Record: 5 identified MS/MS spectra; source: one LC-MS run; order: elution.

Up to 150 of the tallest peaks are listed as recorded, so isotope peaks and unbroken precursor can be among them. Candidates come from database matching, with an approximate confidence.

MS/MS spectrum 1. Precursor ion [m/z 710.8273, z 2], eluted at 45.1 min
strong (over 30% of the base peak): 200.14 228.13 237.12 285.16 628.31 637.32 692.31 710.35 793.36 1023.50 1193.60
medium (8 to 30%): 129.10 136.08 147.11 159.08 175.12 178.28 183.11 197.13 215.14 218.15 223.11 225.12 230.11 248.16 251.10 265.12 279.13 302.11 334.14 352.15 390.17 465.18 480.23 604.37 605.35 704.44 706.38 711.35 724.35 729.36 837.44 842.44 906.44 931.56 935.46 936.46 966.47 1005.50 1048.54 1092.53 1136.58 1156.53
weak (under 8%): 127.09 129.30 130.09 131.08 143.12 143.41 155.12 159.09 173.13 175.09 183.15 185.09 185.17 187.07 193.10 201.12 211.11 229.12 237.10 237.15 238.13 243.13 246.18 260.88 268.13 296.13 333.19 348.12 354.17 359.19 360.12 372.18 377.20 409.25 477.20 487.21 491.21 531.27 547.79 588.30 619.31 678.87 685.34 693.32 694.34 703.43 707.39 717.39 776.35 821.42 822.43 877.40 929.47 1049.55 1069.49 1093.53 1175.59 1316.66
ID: TYSYLTPDM(ox)WK
ID confidence: confident, 99%
Modifications: oxidation on M9
Matched peaks: 129.10 [y(1)-H2O] | 130.09 [y(1)-NH3] | 136.08 [immonium Y] | 147.11 [y(1)] | 159.09 [immonium W] | 237.12 [a(2)] | 238.13 [a(2) M+1] | 265.12 [b(2)] | 333.19 [y(2)] | 334.14 [b(3)-H2O] | 352.15 [b(3)] | 360.12 [int. PDM(ox)] | 480.23 [y(3)] | 628.31 [b(5)] | 692.31 [y(5)] | 693.32 [y(5) M+1] | 729.36 [b(6)] | 793.36 [y(6)] | 842.44 [y(7)-CH4SO] | 906.44 [y(7)] | 1005.50 [y(8)-CH4SO] | 1069.49 [y(8)] | 1092.53 [y(9)-CH4SO] | 1093.53 [y(9)-CH4SO M+1] | 1156.53 [y(9)]

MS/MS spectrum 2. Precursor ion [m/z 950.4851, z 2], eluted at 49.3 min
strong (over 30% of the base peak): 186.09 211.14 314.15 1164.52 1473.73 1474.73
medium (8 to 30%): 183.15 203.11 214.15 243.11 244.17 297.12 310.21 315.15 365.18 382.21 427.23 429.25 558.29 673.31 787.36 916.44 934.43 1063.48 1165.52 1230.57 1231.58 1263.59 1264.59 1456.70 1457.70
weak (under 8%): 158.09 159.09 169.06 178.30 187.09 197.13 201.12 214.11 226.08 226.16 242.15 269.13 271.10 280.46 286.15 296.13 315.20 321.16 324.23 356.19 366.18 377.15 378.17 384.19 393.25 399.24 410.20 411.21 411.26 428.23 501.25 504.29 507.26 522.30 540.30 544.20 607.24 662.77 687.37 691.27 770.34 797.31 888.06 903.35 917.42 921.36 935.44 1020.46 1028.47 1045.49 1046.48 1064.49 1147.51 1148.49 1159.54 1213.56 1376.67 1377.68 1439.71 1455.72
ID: ANQLPLVTEFNDENAPK
ID confidence: probable, 90%
Modifications: none
Matched peaks: 158.09 [a(2)] | 169.06 [b(2)-NH3] | 183.15 [int. LP-CO] | 186.09 [b(2)] | 187.09 [b(2) M+1] | 201.12 [int. VT] | 211.14 [int. LP] | 214.15 [int. QL-CO] | 226.16 [y(2)-H2O] | 242.15 [int. QL] | 243.11 [int. NQ] | 244.17 [y(2)] | 286.15 [a(3)] | 296.13 [b(3)-H2O] | 297.12 [b(3)-NH3] | 310.21 [int. PLV] | 314.15 [b(3)] | 315.15 [b(3) M+1] | 315.20 [y(3)] | 324.23 [int. LPL] | 356.19 [int. NQL] | 377.15 [int. FND] | 378.17 [int. TEF] | 399.24 [a(4)] | 410.20 [b(4)-NH3] | 411.26 [int. PLVT] | 427.23 [b(4)] | 428.23 [b(4) M+1] | 429.25 [y(4)] | 507.26 [b(5)-NH3] | 540.30 [int. PLVTE] | 558.29 [y(5)] | 673.31 [y(6)] | 687.37 [int. PLVTEF] | 770.34 [y(7)-NH3] | 787.36 [y(7)] | 934.43 [y(8)] | 935.44 [y(8) M+1] | 1063.48 [y(9)] | 1064.49 [y(9) M+1] | 1164.52 [y(10)] | 1165.52 [y(10) M+1] | 1263.59 [y(11)] | 1264.59 [y(11) M+1] | 1376.67 [y(12)] | 1377.68 [y(12) M+1] | 1455.72 [y(13)-H2O] | 1456.70 [y(13)-NH3] | 1457.70 [y(13)-NH3 M+1] | 1473.73 [y(13)] | 1474.73 [y(13) M+1]

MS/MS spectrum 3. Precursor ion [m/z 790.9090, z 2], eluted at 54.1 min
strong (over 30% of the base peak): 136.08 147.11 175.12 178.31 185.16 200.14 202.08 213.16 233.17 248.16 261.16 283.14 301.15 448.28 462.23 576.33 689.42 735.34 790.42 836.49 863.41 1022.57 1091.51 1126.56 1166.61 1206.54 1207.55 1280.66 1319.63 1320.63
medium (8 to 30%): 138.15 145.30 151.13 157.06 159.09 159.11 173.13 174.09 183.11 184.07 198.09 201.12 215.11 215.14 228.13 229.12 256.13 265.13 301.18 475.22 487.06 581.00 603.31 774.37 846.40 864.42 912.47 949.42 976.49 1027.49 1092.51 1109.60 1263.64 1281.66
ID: NSVNGSWFIQSLTK
ID confidence: confident, 99%
Modifications: none
Matched peaks: 147.11 [y(1)] | 159.09 [immonium W] | 174.09 [a(2)] | 184.07 [b(2)-H2O] | 202.08 [b(2)] | 248.16 [y(2)] | 283.14 [b(3)-H2O] | 301.15 [b(3)] | 448.28 [y(4)] | 576.33 [y(5)] | 689.42 [y(6)] | 836.49 [y(7)] | 1022.57 [y(8)] | 1109.60 [y(9)] | 1166.61 [y(10)] | 1263.64 [y(11)-NH3] | 1280.66 [y(11)] | 1281.66 [y(11) M+1]

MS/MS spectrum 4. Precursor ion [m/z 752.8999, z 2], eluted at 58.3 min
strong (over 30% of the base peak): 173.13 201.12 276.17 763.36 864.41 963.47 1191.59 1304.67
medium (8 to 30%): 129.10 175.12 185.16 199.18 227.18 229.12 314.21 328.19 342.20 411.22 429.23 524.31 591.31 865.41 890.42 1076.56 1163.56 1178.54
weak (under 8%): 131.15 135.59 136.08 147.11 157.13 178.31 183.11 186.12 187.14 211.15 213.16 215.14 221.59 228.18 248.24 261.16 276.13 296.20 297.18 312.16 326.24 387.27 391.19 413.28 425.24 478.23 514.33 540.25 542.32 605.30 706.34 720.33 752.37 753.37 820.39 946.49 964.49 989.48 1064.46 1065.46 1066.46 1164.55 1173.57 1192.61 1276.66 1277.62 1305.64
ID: TVLDLVTGDLSDTR
ID confidence: confident, 99%
Modifications: none
Matched peaks: 173.13 [a(2)] | 175.12 [y(1)] | 183.11 [b(2)-H2O] | 185.16 [int. VL-CO] | 201.12 [b(2)] | 213.16 [int. VL] | 229.12 [int. LD] | 276.17 [y(2)] | 296.20 [b(3)-H2O] | 314.21 [b(3)] | 328.19 [int. VLD] | 342.20 [int. LDL] | 391.19 [y(3)] | 411.22 [b(4)-H2O] | 429.23 [b(4)] | 478.23 [y(4)] | 514.33 [a(5)] | 524.31 [b(5)-H2O] | 542.32 [b(5)] | 591.31 [y(5)] | 706.34 [y(6)] | 763.36 [y(7)] | 864.41 [y(8)] | 865.41 [y(8) M+1] | 963.47 [y(9)] | 1076.56 [y(10)] | 1173.57 [y(11)-H2O] | 1191.59 [y(11)] | 1304.67 [y(12)]

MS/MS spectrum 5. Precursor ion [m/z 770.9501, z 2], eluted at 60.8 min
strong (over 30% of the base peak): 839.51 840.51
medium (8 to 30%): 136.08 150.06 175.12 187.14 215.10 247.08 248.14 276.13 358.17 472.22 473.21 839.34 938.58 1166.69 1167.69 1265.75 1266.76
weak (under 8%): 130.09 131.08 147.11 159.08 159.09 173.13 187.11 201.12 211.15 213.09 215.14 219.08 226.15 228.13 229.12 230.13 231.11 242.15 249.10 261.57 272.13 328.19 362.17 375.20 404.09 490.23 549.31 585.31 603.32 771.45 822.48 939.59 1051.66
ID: QFVDLVPGIVQAVR
ID confidence: probable, 90%
Modifications: none
Matched peaks: 175.12 [y(1)] | 187.11 [int. VD-CO] | 201.12 [int. DL-CO] | 215.10 [int. VD] | 228.13 [int. VQ] | 229.12 [int. DL] | 248.14 [a(2)] | 276.13 [b(2)] | 328.19 [int. VDL] | 358.17 [b(3)-NH3] | 362.17 [int. FVD] | 375.20 [b(3)] | 472.22 [b(4)-H2O] | 473.21 [b(4)-NH3] | 490.23 [b(4)] | 585.31 [b(5)-H2O] | 603.32 [b(5)] | 822.48 [y(8)-NH3] | 839.51 [y(8)] | 840.51 [y(8) M+1] | 938.58 [y(9)] | 939.59 [y(9) M+1] | 1051.66 [y(10)] | 1166.69 [y(11)] | 1167.69 [y(11) M+1] | 1265.75 [y(12)] | 1266.76 [y(12) M+1]

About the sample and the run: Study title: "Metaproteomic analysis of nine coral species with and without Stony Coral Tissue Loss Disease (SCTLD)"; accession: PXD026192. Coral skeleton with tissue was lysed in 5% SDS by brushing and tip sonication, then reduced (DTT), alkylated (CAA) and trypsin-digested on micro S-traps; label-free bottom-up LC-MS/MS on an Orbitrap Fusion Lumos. Sample conditions: organism: Pseudodiploria strigosa; material: coral nubbin (tissue with skeleton). Cleavage enzyme: trypsin. MS/MS acquired on Orbitrap Fusion Lumos.